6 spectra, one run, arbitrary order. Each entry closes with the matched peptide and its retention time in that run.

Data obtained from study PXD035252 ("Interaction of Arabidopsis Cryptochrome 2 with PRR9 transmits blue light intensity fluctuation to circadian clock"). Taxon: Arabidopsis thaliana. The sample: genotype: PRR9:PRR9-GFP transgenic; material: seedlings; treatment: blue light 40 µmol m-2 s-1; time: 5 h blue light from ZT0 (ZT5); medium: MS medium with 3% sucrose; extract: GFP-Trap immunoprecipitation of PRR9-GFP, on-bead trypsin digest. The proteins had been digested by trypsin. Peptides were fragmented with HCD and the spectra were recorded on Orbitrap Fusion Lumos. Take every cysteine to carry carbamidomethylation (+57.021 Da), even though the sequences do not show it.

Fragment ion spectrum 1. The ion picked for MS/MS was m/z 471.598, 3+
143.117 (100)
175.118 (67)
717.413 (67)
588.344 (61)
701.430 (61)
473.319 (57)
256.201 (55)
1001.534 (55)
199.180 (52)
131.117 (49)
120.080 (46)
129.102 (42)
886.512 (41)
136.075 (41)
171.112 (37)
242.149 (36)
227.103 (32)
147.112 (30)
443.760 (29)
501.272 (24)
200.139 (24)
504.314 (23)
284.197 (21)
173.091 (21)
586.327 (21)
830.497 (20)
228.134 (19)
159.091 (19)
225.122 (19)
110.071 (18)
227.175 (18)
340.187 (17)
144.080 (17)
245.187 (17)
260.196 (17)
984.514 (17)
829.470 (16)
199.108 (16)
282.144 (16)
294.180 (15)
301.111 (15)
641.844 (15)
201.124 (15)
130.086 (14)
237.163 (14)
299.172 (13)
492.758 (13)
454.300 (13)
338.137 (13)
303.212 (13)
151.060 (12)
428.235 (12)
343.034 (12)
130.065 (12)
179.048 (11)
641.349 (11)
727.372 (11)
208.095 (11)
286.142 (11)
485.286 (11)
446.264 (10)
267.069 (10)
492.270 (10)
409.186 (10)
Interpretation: LQGIDGQLDGLKR [99%]
Ion assignments:
143.117 (100) <unknown>
175.118 (67) <y(1)>
717.413 (67) <unknown>
588.344 (61) <y(5)>
701.430 (61) <y(6)>
473.319 (57) <y(4)>
256.201 (55) <unknown>
1001.534 (55) <y(9)>
199.180 (52) <unknown>
131.117 (49) <unknown>
120.080 (46) <unknown>
129.102 (42) <unknown>
886.512 (41) <y(8)>
136.075 (41) <unknown>
171.112 (37) <unknown>
242.149 (36) <b(2)>
227.103 (32) <unknown>
147.112 (30) <unknown>
443.760 (29) <y(8)++>
501.272 (24) <y(9)++>
200.139 (24) <y(3)-NH3++>
504.314 (23) <unknown>
284.197 (21) <unknown>
173.091 (21) <unknown>
586.327 (21) <y(11)++>
830.497 (20) <unknown>
228.134 (19) <unknown>
159.091 (19) <unknown>
225.122 (19) <b(2)-NH3>
110.071 (18) <unknown>
227.175 (18) <unknown>
340.187 (17) <unknown>
144.080 (17) <unknown>
245.187 (17) <unknown>
260.196 (17) <unknown>
984.514 (17) <y(9)-NH3>
829.470 (16) <unknown>
199.108 (16) <unknown>
282.144 (16) <b(3)-NH3>
294.180 (15) <unknown>
301.111 (15) <unknown>
641.844 (15) <y(12)-NH3++>
201.124 (15) <unknown>
130.086 (14) <unknown>
237.163 (14) <y(4)++>
299.172 (13) <b(3)>
492.758 (13) <y(9)-NH3++>
454.300 (13) <unknown>
338.137 (13) <unknown>
303.212 (13) <y(2)>
151.060 (12) <unknown>
428.235 (12) <unknown>
343.034 (12) <unknown>
130.065 (12) <unknown>
179.048 (11) <unknown>
641.349 (11) <y(12)-H2O++>
727.372 (11) <unknown>
208.095 (11) <unknown>
286.142 (11) <int GID>
485.286 (11) <unknown>
446.264 (10) <unknown>
267.069 (10) <unknown>
492.270 (10) <y(9)-H2O++>
409.186 (10) <unknown>
Retention time: 59.1 min

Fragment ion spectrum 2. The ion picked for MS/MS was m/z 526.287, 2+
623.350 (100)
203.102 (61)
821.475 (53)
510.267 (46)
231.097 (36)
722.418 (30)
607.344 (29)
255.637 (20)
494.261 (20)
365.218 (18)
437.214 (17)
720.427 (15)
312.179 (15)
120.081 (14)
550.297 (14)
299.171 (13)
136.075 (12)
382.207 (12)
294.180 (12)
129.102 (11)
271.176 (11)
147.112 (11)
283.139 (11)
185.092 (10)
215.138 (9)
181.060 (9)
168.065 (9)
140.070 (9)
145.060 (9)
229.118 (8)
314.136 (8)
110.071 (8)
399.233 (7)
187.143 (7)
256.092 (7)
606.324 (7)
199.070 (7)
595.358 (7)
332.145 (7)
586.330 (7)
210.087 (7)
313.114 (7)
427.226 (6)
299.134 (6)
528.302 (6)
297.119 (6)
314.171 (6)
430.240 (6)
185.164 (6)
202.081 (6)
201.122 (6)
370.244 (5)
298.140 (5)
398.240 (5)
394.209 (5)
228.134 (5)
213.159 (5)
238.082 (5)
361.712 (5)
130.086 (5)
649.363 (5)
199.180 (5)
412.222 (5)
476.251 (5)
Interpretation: TETLIEAFK [99%]
Ion assignments:
623.350 (100) <unknown>
203.102 (61) <a(2)>
821.475 (53) <y(7)>
510.267 (46) <unknown>
231.097 (36) <b(2)>
722.418 (30) <unknown>
607.344 (29) <y(5)>
255.637 (20) <unknown>
494.261 (20) <y(4)>
365.218 (18) <y(3)>
437.214 (17) <unknown>
720.427 (15) <y(6)>
312.179 (15) <unknown>
120.081 (14) <imm. F>
550.297 (14) <unknown>
299.171 (13) <unknown>
136.075 (12) <unknown>
382.207 (12) <unknown>
294.180 (12) <y(2)>
129.102 (11) <y(1)-H2O>
271.176 (11) <unknown>
147.112 (11) <y(1)>
283.139 (11) <unknown>
185.092 (10) <unknown>
215.138 (9) <unknown>
181.060 (9) <unknown>
168.065 (9) <unknown>
140.070 (9) <unknown>
145.060 (9) <unknown>
229.118 (8) <unknown>
314.136 (8) <b(3)-H2O>
110.071 (8) <unknown>
399.233 (7) <unknown>
187.143 (7) <unknown>
256.092 (7) <unknown>
606.324 (7) <unknown>
199.070 (7) <unknown>
595.358 (7) <unknown>
332.145 (7) <b(3)>
586.330 (7) <unknown>
210.087 (7) <unknown>
313.114 (7) <unknown>
427.226 (6) <unknown>
299.134 (6) <unknown>
528.302 (6) <unknown>
297.119 (6) <unknown>
314.171 (6) <int IEA>
430.240 (6) <unknown>
185.164 (6) <unknown>
202.081 (6) <unknown>
201.122 (6) <unknown>
370.244 (5) <unknown>
298.140 (5) <unknown>
398.240 (5) <unknown>
394.209 (5) <unknown>
228.134 (5) <unknown>
213.159 (5) <unknown>
238.082 (5) <unknown>
361.712 (5) <unknown>
130.086 (5) <y(1)-NH3>
649.363 (5) <unknown>
199.180 (5) <unknown>
412.222 (5) <unknown>
476.251 (5) <y(4)-H2O>
Retention time: 79.3 min

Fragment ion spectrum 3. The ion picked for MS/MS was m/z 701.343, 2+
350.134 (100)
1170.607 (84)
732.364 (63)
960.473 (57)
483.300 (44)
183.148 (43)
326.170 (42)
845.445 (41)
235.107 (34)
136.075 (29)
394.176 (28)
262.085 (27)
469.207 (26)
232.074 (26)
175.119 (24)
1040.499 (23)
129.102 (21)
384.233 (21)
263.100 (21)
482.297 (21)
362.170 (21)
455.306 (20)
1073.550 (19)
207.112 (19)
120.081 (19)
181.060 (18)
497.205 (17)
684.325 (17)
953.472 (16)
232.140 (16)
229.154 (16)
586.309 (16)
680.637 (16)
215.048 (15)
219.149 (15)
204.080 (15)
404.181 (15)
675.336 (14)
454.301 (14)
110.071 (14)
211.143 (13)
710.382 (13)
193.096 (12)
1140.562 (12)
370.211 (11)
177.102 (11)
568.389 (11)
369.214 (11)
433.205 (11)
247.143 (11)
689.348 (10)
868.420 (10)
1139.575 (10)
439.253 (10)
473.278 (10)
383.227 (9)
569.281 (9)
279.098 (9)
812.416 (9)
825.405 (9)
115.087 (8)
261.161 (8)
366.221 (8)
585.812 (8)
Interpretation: ACPLDLGTVNEGR [99%]
Ion assignments:
350.134 (100) <unknown>
1170.607 (84) <y(11)>
732.364 (63) <y(7)>
960.473 (57) <y(9)>
483.300 (44) <unknown>
183.148 (43) <unknown>
326.170 (42) <int PLD>
845.445 (41) <y(8)>
235.107 (34) <unknown>
136.075 (29) <unknown>
394.176 (28) <unknown>
262.085 (27) <unknown>
469.207 (26) <unknown>
232.074 (26) <b(2)>
175.119 (24) <y(1)>
1040.499 (23) <unknown>
129.102 (21) <unknown>
384.233 (21) <unknown>
263.100 (21) <unknown>
482.297 (21) <unknown>
362.170 (21) <unknown>
455.306 (20) <unknown>
1073.550 (19) <y(10)>
207.112 (19) <unknown>
120.081 (19) <unknown>
181.060 (18) <unknown>
497.205 (17) <unknown>
684.325 (17) <unknown>
953.472 (16) <unknown>
232.140 (16) <y(2)>
229.154 (16) <unknown>
586.309 (16) <unknown>
680.637 (16) <unknown>
215.048 (15) <unknown>
219.149 (15) <unknown>
204.080 (15) <a(2)>
404.181 (15) <unknown>
675.336 (14) <y(6)>
454.301 (14) <unknown>
110.071 (14) <unknown>
211.143 (13) <unknown>
710.382 (13) <unknown>
193.096 (12) <unknown>
1140.562 (12) <unknown>
370.211 (11) <unknown>
177.102 (11) <unknown>
568.389 (11) <unknown>
369.214 (11) <unknown>
433.205 (11) <unknown>
247.143 (11) <unknown>
689.348 (10) <unknown>
868.420 (10) <unknown>
1139.575 (10) <unknown>
439.253 (10) <int PLDL>
473.278 (10) <unknown>
383.227 (9) <unknown>
569.281 (9) <unknown>
279.098 (9) <unknown>
812.416 (9) <unknown>
825.405 (9) <unknown>
115.087 (8) <unknown>
261.161 (8) <unknown>
366.221 (8) <unknown>
585.812 (8) <y(11)++>
Retention time: 60.9 min

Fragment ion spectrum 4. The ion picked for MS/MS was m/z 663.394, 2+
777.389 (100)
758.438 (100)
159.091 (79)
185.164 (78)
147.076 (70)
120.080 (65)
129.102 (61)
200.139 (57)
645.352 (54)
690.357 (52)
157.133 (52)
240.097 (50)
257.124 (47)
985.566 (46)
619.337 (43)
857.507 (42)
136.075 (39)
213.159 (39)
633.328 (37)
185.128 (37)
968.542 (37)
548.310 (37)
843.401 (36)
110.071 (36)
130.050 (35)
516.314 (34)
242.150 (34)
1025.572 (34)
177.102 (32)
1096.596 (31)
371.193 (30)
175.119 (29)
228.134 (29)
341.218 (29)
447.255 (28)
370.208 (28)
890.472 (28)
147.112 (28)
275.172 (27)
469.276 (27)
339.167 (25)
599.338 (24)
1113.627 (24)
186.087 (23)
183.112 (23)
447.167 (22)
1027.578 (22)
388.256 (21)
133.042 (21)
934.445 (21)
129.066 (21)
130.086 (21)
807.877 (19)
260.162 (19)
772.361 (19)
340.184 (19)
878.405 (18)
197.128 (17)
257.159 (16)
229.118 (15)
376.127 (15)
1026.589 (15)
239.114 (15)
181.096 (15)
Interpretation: VLQQVIEQLQK [99%]
Ion assignments:
777.389 (100) <unknown>
758.438 (100) <y(6)>
159.091 (79) <unknown>
185.164 (78) <a(2)>
147.076 (70) <unknown>
120.080 (65) <unknown>
129.102 (61) <y(1)-H2O>
200.139 (57) <unknown>
645.352 (54) <y(5)>
690.357 (52) <unknown>
157.133 (52) <unknown>
240.097 (50) <unknown>
257.124 (47) <unknown>
985.566 (46) <y(8)>
619.337 (43) <unknown>
857.507 (42) <y(7)>
136.075 (39) <unknown>
213.159 (39) <b(2)>
633.328 (37) <unknown>
185.128 (37) <unknown>
968.542 (37) <y(8)-NH3>
548.310 (37) <y(9)-H2O++>
843.401 (36) <unknown>
110.071 (36) <unknown>
130.050 (35) <unknown>
516.314 (34) <y(4)>
242.150 (34) <unknown>
1025.572 (34) <unknown>
177.102 (32) <unknown>
1096.596 (31) <y(9)-NH3>
371.193 (30) <int IEQ>
175.119 (29) <unknown>
228.134 (29) <unknown>
341.218 (29) <b(3)>
447.255 (28) <unknown>
370.208 (28) <int LQQ>
890.472 (28) <unknown>
147.112 (28) <y(1)>
275.172 (27) <y(2)>
469.276 (27) <b(4)>
339.167 (25) <unknown>
599.338 (24) <unknown>
1113.627 (24) <y(9)>
186.087 (23) <unknown>
183.112 (23) <unknown>
447.167 (22) <unknown>
1027.578 (22) <unknown>
388.256 (21) <y(3)>
133.042 (21) <unknown>
934.445 (21) <unknown>
129.066 (21) <unknown>
130.086 (21) <y(1)-NH3>
807.877 (19) <unknown>
260.162 (19) <unknown>
772.361 (19) <unknown>
340.184 (19) <unknown>
878.405 (18) <unknown>
197.128 (17) <unknown>
257.159 (16) <y(2)-H2O>
229.118 (15) <unknown>
376.127 (15) <unknown>
1026.589 (15) <unknown>
239.114 (15) <unknown>
181.096 (15) <unknown>
Retention time: 78.8 min

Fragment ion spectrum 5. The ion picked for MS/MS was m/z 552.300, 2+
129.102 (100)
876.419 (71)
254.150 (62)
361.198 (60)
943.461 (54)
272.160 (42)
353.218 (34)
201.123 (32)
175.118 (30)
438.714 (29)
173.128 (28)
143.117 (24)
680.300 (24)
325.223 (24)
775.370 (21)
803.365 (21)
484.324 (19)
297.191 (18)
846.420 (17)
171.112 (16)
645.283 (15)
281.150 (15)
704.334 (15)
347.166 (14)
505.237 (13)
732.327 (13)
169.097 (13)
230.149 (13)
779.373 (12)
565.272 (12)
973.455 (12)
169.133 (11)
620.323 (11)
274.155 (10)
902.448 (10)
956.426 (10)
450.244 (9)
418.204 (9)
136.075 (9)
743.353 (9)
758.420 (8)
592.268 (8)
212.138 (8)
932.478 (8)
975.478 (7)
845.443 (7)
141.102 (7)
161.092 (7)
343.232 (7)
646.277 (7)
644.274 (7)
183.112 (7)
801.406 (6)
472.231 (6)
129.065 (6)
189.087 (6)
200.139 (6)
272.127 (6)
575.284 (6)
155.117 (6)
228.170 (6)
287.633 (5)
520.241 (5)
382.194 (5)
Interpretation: KVPVDDQFR [90%]
Ion assignments:
129.102 (100) <unknown>
876.419 (71) <y(7)>
254.150 (62) <unknown>
361.198 (60) <unknown>
943.461 (54) <unknown>
272.160 (42) <unknown>
353.218 (34) <unknown>
201.123 (32) <unknown>
175.118 (30) <y(1)>
438.714 (29) <y(7)++>
173.128 (28) <unknown>
143.117 (24) <unknown>
680.300 (24) <y(5)>
325.223 (24) <b(3)>
775.370 (21) <unknown>
803.365 (21) <unknown>
484.324 (19) <unknown>
297.191 (18) <unknown>
846.420 (17) <unknown>
171.112 (16) <unknown>
645.283 (15) <unknown>
281.150 (15) <unknown>
704.334 (15) <unknown>
347.166 (14) <unknown>
505.237 (13) <unknown>
732.327 (13) <unknown>
169.097 (13) <unknown>
230.149 (13) <unknown>
779.373 (12) <y(6)>
565.272 (12) <y(4)>
973.455 (12) <unknown>
169.133 (11) <unknown>
620.323 (11) <unknown>
274.155 (10) <unknown>
902.448 (10) <unknown>
956.426 (10) <unknown>
450.244 (9) <y(3)>
418.204 (9) <unknown>
136.075 (9) <unknown>
743.353 (9) <unknown>
758.420 (8) <unknown>
592.268 (8) <unknown>
212.138 (8) <unknown>
932.478 (8) <unknown>
975.478 (7) <unknown>
845.443 (7) <unknown>
141.102 (7) <unknown>
161.092 (7) <unknown>
343.232 (7) <unknown>
646.277 (7) <unknown>
644.274 (7) <unknown>
183.112 (7) <unknown>
801.406 (6) <unknown>
472.231 (6) <unknown>
129.065 (6) <unknown>
189.087 (6) <unknown>
200.139 (6) <unknown>
272.127 (6) <unknown>
575.284 (6) <unknown>
155.117 (6) <unknown>
228.170 (6) <b(2)>
287.633 (5) <unknown>
520.241 (5) <unknown>
382.194 (5) <unknown>
Retention time: 34.7 min

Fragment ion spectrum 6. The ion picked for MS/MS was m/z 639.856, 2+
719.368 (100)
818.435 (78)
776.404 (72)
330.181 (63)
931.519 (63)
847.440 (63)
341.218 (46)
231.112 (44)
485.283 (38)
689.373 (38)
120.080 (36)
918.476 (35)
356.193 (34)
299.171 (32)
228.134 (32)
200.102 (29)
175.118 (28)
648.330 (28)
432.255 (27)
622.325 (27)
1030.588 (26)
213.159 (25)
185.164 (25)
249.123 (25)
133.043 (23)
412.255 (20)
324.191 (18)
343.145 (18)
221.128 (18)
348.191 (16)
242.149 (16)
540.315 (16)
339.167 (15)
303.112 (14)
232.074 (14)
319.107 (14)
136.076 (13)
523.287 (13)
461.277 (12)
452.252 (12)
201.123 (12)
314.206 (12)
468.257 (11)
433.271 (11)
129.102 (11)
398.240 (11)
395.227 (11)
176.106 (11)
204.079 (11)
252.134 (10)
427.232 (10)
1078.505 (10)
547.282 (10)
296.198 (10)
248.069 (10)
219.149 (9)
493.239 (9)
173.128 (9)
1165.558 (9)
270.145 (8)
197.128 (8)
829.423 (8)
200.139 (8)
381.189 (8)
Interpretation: FTVLVATDVASR [99%]
Ion assignments:
719.368 (100) <y(7)>
818.435 (78) <y(8)>
776.404 (72) <unknown>
330.181 (63) <b(3)-H2O>
931.519 (63) <y(9)>
847.440 (63) <unknown>
341.218 (46) <unknown>
231.112 (44) <b(2)-H2O>
485.283 (38) <unknown>
689.373 (38) <unknown>
120.080 (36) <imm. F>
918.476 (35) <unknown>
356.193 (34) <unknown>
299.171 (32) <unknown>
228.134 (32) <unknown>
200.102 (29) <unknown>
175.118 (28) <y(1)>
648.330 (28) <y(6)>
432.255 (27) <y(4)>
622.325 (27) <unknown>
1030.588 (26) <y(10)>
213.159 (25) <int VL>
185.164 (25) <int VL-CO>
249.123 (25) <b(2)>
133.043 (23) <unknown>
412.255 (20) <unknown>
324.191 (18) <unknown>
343.145 (18) <unknown>
221.128 (18) <a(2)>
348.191 (16) <b(3)>
242.149 (16) <unknown>
540.315 (16) <unknown>
339.167 (15) <unknown>
303.112 (14) <unknown>
232.074 (14) <unknown>
319.107 (14) <unknown>
136.076 (13) <unknown>
523.287 (13) <unknown>
461.277 (12) <b(4)>
452.252 (12) <unknown>
201.123 (12) <int TV>
314.206 (12) <int TVL>
468.257 (11) <unknown>
433.271 (11) <unknown>
129.102 (11) <unknown>
398.240 (11) <unknown>
395.227 (11) <unknown>
176.106 (11) <unknown>
204.079 (11) <unknown>
252.134 (10) <unknown>
427.232 (10) <unknown>
1078.505 (10) <unknown>
547.282 (10) <y(5)>
296.198 (10) <int TVL-H2O>
248.069 (10) <unknown>
219.149 (9) <unknown>
493.239 (9) <unknown>
173.128 (9) <int TV-CO>
1165.558 (9) <unknown>
270.145 (8) <unknown>
197.128 (8) <unknown>
829.423 (8) <unknown>
200.139 (8) <unknown>
381.189 (8) <unknown>
Retention time: 74.9 min